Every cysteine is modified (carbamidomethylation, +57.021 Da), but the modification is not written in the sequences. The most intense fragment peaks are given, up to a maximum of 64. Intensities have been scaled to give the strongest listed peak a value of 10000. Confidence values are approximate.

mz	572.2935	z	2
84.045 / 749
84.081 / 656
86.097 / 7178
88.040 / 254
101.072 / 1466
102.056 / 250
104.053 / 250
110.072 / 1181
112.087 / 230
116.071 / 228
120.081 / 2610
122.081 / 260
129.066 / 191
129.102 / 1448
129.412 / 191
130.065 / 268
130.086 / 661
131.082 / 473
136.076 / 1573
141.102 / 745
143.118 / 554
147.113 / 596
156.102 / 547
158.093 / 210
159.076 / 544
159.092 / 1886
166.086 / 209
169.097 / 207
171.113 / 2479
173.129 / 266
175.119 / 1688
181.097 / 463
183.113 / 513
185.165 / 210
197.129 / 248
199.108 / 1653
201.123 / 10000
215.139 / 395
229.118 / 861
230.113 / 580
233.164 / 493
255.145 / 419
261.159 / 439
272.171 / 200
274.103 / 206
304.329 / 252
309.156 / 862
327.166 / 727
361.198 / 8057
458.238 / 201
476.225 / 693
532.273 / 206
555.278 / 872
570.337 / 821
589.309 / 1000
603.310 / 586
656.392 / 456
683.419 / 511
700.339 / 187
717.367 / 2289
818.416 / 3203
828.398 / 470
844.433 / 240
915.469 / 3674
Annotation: 84.045 imm. Q-NH3; 86.097 imm. L/I; 88.040 a1; 101.072 imm. Q; 112.087 imm. R-NH3; 158.093 y1-NH3; 159.092 imm. W; 171.113 internal PT-CO; 175.119 y1; 181.097 internal PT-H2O; 199.108 internal PT; 201.123 a2; 229.118 b2; 230.113 internal TQ; 309.156 internal PTQ-H2O; 327.166 internal PTQ; 361.198 y2; 458.238 y7^2; 476.225 y3; 555.278 b5; 589.309 y4; 700.339 y5-NH3; 717.367 y5; 818.416 y6; 915.469 y7
Likeliest peptide: DIPTQLDWR
Assignment confidence: 99%
Molecular formula: C51H78N14O16
Error: +0.4 ppm
Intensity explained: 71%
Backbone bonds with an ion: 7 of 8
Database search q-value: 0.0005
Order not shown by the fragments: D1-I2

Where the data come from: The peptides come from proteins digested with trypsin. These spectra were measured on Q Exactive.